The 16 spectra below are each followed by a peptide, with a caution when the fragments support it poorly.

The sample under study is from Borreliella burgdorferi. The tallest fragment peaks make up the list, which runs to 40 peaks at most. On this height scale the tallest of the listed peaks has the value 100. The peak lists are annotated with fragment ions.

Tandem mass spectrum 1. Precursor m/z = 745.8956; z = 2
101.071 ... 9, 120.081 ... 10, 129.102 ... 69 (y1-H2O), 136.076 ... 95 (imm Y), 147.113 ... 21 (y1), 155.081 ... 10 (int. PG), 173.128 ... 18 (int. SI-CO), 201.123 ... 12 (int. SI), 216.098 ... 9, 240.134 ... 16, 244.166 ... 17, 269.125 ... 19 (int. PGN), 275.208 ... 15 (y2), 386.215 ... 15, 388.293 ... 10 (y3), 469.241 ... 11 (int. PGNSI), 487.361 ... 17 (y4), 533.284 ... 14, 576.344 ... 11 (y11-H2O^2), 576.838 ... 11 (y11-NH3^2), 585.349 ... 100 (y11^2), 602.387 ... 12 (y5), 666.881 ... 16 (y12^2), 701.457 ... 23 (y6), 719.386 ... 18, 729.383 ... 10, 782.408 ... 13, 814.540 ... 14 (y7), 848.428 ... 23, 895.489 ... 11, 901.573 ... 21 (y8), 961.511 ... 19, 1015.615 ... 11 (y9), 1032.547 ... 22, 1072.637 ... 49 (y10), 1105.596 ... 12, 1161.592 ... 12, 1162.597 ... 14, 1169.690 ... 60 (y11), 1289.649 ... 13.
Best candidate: [+42.0106]-DYPGNSIVDVLKK picked at isotope +1, probability 90%
Matched intensity: 71%

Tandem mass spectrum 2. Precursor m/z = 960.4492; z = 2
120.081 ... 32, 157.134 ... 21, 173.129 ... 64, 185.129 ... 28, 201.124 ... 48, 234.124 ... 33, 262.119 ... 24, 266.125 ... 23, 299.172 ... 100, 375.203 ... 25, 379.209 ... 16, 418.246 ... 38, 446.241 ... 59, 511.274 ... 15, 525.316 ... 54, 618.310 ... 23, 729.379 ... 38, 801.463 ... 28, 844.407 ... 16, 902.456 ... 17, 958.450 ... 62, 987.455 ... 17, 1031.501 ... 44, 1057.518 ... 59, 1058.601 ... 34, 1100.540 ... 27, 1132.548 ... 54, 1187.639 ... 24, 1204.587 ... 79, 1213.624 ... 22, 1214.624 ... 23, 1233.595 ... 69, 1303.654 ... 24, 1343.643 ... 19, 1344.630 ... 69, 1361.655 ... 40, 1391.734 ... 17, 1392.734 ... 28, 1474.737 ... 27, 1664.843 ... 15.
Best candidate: no peptide assigned

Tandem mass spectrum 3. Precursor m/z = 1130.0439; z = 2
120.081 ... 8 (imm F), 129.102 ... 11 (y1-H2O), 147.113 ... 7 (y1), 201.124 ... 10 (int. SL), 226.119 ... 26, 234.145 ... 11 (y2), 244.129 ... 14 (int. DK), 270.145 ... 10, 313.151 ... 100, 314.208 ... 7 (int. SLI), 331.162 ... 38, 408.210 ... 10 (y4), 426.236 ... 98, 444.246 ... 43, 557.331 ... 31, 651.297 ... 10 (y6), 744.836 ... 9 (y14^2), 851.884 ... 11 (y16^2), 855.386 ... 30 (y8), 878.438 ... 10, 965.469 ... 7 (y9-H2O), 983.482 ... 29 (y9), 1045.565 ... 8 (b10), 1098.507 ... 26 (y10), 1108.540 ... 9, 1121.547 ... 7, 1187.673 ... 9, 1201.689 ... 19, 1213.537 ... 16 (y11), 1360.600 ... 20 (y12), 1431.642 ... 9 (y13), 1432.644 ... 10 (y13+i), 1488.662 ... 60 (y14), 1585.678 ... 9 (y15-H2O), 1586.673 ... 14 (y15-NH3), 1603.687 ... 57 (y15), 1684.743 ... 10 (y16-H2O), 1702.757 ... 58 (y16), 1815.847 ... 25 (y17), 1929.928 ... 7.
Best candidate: [+42.0106]-TVSLIVDGAFDDKGFNESSSK picked at isotope +1, probability 99%
Matched intensity: 55%

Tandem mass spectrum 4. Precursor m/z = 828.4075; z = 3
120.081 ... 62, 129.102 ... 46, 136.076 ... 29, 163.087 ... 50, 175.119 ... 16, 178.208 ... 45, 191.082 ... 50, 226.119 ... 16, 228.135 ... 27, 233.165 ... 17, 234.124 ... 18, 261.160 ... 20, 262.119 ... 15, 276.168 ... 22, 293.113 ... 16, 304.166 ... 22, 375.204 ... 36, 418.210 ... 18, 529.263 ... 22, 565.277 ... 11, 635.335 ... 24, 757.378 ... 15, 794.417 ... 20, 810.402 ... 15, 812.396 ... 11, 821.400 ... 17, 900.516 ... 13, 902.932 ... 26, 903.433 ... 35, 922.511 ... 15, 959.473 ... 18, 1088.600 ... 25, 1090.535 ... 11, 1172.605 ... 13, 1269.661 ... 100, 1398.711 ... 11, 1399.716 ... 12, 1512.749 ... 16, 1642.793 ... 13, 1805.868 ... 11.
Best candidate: no confident match

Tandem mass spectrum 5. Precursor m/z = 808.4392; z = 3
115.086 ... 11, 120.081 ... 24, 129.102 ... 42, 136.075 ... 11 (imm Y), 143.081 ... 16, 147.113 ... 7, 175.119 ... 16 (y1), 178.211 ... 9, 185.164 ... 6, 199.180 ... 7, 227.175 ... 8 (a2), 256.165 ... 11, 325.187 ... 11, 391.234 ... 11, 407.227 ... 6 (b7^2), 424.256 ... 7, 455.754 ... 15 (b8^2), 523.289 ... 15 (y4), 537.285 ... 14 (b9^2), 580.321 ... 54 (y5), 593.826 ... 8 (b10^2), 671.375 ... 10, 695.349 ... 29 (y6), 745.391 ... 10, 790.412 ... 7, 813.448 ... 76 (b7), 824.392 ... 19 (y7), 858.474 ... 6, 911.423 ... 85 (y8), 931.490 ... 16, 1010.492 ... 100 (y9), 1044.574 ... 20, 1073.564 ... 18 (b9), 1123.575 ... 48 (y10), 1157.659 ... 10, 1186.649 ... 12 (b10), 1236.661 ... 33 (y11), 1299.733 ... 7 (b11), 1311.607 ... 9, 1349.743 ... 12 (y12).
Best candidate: [+42.0106]-VLSVKEN[+0.9840]PYLLIVSEN[+0.9840]GYGKR picked at isotope +1, probability 99%
Matched intensity: 70%

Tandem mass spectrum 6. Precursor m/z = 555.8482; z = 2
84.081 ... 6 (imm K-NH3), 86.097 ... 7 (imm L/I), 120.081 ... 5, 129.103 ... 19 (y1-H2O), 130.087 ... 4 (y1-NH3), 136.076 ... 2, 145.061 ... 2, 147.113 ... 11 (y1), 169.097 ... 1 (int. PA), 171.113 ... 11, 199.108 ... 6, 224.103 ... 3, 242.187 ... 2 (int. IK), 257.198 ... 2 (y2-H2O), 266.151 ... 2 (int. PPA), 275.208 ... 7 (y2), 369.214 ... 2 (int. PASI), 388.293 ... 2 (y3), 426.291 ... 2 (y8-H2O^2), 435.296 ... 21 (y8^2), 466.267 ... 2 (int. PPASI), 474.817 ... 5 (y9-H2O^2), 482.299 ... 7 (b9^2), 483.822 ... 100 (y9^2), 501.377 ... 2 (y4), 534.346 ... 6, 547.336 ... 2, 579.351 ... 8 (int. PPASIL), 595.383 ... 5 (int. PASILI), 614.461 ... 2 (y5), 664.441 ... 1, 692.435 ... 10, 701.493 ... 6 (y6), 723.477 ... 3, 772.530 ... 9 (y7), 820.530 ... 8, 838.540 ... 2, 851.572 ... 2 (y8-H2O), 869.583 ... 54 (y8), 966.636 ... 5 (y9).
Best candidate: [+42.0106]-TPPASILIKK picked at isotope +1, probability 90%
Matched intensity: 83%

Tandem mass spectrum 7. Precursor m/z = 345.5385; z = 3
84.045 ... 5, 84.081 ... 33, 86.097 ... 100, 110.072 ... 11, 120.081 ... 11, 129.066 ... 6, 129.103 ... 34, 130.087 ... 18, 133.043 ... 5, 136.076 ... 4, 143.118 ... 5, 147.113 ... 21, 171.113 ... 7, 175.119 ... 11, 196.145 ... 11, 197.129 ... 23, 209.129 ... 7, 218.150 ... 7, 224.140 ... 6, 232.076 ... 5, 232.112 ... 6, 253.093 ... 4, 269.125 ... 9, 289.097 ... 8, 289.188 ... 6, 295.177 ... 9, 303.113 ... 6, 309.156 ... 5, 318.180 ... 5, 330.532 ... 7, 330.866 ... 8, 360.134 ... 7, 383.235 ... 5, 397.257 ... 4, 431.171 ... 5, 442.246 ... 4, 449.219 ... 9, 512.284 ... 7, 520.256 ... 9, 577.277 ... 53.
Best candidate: unidentified

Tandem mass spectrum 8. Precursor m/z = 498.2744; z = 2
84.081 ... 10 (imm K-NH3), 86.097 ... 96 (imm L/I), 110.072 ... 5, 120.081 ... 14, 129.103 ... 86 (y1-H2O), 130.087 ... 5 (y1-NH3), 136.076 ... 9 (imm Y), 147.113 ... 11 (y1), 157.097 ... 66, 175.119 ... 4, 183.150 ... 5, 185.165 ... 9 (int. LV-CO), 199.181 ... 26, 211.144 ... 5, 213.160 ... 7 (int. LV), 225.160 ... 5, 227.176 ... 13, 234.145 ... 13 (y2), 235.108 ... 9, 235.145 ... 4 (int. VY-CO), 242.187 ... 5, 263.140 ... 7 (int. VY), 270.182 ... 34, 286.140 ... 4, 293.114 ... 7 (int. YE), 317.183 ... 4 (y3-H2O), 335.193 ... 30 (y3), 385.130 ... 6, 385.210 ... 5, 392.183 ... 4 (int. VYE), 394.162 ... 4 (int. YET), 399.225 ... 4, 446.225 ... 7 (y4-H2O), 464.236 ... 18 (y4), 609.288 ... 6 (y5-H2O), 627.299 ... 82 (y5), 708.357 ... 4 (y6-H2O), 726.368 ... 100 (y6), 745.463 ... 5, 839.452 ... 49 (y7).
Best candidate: [+42.0106]-LLVYETSK picked at isotope +1, probability 90%
Matched intensity: 73%

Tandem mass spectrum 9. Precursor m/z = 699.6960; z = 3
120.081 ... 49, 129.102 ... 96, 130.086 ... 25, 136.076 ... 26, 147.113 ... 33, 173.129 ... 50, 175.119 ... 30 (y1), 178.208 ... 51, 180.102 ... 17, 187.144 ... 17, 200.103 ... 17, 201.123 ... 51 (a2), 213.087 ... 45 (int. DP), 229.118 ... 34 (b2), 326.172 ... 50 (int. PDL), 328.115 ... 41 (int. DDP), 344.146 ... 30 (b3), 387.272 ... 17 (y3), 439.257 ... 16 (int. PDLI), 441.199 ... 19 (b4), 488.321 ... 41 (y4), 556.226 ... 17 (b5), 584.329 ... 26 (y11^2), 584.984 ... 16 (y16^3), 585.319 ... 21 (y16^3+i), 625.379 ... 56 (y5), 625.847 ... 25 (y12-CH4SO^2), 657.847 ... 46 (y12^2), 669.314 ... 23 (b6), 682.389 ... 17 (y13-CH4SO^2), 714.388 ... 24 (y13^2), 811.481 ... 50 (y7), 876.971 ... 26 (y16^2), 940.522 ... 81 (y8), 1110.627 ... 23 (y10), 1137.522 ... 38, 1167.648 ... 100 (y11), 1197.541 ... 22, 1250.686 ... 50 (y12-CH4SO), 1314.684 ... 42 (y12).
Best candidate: LDDPDLIM[+15.9949]GGIESVHTLVR picked at isotope +1, probability 99%
Matched intensity: 70%

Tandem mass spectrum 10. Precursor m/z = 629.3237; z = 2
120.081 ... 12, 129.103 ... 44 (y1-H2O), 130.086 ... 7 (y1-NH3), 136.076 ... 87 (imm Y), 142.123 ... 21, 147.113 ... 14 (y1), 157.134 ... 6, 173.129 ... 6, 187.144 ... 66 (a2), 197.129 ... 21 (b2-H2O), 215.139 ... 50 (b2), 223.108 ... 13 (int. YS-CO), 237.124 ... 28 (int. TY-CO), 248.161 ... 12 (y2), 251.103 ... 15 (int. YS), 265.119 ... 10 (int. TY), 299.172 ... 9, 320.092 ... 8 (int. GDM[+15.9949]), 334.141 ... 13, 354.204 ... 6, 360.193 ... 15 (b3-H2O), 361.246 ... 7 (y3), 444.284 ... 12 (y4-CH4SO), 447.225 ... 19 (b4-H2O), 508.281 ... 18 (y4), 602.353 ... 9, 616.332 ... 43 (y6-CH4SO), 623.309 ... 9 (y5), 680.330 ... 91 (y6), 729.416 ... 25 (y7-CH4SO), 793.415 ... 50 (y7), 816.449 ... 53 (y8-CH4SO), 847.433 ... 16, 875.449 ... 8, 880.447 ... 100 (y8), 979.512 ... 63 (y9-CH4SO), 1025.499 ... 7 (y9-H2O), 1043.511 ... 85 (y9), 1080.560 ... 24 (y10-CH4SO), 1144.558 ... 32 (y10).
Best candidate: ITYSIGDM[+15.9949]LTK, probability 99%
Matched intensity: 91%

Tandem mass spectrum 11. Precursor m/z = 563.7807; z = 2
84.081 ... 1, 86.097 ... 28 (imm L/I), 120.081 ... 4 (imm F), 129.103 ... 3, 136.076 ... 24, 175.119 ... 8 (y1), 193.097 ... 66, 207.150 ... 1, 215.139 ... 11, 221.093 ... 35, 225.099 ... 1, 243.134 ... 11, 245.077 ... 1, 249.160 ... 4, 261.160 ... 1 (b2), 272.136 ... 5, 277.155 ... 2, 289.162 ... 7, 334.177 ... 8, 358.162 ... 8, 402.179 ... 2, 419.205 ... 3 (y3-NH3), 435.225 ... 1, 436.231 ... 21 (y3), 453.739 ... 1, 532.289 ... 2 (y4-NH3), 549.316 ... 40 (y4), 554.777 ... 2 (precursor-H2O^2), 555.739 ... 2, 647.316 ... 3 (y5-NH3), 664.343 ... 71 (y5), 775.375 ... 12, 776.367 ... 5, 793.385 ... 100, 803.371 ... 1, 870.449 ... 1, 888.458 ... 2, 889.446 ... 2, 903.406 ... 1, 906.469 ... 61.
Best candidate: FLDSN[+0.9840]LNFR, probability 95%
Matched intensity: 32%

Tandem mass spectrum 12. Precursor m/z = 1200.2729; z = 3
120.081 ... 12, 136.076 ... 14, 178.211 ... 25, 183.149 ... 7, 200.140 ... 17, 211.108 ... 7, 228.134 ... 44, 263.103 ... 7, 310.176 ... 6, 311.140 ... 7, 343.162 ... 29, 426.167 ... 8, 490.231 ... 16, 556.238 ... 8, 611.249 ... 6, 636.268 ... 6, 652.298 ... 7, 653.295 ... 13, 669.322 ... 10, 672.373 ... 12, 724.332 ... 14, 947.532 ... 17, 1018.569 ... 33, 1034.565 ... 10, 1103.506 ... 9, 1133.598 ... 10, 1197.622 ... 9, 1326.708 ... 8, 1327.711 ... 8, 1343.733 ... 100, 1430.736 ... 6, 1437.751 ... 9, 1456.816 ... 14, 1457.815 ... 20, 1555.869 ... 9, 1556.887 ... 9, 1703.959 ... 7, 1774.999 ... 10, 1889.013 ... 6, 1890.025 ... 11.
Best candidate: not identified

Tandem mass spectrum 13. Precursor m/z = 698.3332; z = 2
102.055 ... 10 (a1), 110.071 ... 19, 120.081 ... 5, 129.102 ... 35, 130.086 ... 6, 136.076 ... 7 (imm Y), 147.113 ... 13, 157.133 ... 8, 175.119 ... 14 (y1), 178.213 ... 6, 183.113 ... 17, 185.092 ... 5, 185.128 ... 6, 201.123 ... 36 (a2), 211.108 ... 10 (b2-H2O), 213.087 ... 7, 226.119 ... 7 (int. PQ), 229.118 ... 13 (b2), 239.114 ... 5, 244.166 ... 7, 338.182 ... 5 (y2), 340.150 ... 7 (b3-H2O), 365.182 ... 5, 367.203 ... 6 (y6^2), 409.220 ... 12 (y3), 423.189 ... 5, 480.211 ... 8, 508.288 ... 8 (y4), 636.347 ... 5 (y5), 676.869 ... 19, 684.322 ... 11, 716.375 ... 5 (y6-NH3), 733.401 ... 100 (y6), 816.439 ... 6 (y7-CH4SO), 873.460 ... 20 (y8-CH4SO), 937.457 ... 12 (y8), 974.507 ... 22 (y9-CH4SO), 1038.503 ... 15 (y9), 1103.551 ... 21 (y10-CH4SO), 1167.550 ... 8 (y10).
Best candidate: EVETGM[+15.9949]PQVAYR, probability 99%
Matched intensity: 65%

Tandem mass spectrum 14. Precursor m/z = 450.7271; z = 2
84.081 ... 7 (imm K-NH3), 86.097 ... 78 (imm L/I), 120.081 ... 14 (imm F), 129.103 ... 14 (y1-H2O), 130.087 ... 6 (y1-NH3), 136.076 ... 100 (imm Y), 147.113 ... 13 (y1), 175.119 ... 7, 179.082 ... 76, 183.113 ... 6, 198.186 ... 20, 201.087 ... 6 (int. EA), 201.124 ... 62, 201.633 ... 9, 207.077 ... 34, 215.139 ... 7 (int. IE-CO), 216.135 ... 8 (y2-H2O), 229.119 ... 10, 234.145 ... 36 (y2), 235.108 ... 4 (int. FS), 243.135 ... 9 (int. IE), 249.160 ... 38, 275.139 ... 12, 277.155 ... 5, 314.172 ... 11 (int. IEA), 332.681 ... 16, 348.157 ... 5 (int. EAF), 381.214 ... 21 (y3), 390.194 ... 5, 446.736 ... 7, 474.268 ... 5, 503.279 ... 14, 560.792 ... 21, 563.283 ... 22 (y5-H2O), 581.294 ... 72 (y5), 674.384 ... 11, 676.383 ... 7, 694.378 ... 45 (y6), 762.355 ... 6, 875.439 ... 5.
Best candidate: [+42.0106]-YIEAFSK picked at isotope +1, probability 90%
Matched intensity: 56%

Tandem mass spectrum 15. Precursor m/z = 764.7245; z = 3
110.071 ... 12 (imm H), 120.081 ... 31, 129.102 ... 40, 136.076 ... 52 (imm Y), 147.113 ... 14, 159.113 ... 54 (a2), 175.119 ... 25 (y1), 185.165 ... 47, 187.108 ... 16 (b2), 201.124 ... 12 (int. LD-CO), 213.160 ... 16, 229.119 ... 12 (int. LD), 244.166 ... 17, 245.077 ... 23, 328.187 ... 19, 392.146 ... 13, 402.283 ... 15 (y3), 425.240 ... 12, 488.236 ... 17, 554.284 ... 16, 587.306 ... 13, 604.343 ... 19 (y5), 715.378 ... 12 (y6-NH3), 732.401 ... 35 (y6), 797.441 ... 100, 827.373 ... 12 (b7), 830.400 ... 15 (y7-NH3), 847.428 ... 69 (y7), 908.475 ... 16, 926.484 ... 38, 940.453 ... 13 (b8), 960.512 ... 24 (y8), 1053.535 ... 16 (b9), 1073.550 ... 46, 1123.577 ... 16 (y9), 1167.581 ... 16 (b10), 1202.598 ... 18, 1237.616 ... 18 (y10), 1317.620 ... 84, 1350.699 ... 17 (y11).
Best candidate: SVNM[+15.9949]LEHILNYLDQSDVKR picked at isotope +2, probability 99%
Matched intensity: 45%

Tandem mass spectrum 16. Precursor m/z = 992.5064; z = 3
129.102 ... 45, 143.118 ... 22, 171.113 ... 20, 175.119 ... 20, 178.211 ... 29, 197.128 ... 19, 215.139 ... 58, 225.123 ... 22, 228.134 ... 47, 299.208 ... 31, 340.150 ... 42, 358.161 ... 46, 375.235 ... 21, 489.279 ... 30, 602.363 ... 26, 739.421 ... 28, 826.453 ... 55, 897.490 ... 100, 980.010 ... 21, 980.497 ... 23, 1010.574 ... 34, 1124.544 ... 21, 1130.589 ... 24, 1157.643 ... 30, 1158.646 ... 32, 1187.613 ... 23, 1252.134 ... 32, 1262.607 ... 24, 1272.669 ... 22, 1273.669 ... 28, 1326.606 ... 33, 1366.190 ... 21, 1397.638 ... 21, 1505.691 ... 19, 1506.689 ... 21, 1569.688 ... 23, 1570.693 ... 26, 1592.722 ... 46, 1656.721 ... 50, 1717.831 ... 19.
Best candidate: unknown